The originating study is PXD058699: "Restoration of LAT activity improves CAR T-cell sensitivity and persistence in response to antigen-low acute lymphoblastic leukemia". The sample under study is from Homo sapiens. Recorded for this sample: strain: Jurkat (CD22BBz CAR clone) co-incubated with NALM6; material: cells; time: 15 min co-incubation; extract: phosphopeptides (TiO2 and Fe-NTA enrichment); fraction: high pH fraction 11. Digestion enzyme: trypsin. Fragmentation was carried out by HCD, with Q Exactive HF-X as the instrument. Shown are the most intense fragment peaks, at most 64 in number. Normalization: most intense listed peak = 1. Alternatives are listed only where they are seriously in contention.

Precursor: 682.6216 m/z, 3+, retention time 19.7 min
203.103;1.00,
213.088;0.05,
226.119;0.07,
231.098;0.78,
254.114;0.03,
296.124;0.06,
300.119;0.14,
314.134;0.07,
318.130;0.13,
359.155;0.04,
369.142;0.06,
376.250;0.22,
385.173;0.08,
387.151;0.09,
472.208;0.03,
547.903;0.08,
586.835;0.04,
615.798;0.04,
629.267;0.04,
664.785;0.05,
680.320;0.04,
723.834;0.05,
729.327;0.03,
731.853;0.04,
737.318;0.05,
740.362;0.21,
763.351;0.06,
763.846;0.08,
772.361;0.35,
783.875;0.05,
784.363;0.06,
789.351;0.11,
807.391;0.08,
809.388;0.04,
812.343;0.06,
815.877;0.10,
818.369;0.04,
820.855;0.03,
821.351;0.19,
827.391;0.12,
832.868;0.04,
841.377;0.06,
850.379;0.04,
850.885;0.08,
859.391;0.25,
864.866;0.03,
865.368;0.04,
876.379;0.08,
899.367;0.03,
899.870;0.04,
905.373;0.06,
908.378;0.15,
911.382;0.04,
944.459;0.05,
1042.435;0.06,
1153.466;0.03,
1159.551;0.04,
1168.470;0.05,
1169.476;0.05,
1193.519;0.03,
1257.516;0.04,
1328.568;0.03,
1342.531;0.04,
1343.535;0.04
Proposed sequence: TESSPSEASQHSM[Oxidation]QS[Phospho]PQK[Label:2H(4)]
Estimated probability: 0.95
Close rivals: TESSPSEASQHS[Phospho]M[Oxidation]QSPQK[Label:2H(4)], 0.05
PTMs: oxidation on M13, phosphorylation on S15 and a SILAC label on K18
Mass error: +4.0 ppm
Intensity explained: 78%
Backbone bonds with an ion: 8 of 17
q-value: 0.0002
From protein: Sex comb on midleg-like protein 2 (SCML2, Q9UQR0)
Residues: 253-270
Neutral mass: 2044.843 Da
Stretches of unproven order: T1-E2, P5-E7, S9-Q10, S12-S15, P16-K18
Peak labels for the first candidate: 376.250 y3 | 905.373 y7 | 1042.435 y8 | 1257.516 y10 | 629.267 y10++ | 1328.568 y11 | 664.785 y11++ | 821.351 y14++ | 864.866 y15++ | 908.378 y16++ | 231.098 b2 | 318.130 b3 | 807.391 y7-H3PO4 | 841.377 y7-CH4SO | 944.459 y8-H3PO4 | 1153.466 y9-NH3 | 1159.551 y10-H3PO4 | 615.798 y11-H3PO4++ | 680.320 y12-H3PO4++ | 723.834 y13-H3PO4++ | 772.361 y14-H3PO4++ | 789.351 y14-CH4SO++ | 812.343 y14-H2O++ | 815.877 y15-H3PO4++ | 832.868 y15-CH4SO++ | 859.391 y16-H3PO4++ | 876.379 y16-CH4SO++ | 899.870 y16-NH3++ | 213.088 b2-H2O | 300.119 b3-H2O | 387.151 b4-H2O | 899.367 b17-H3PO4++ | 203.103 a2 | 226.119 internal-PQ | 296.124 internal-PSE-H2O | 314.134 internal-PSE | 359.155 internal-SSPS | 385.173 internal-PSEA | 472.208 internal-PSEAS | 865.368 y15++ isotope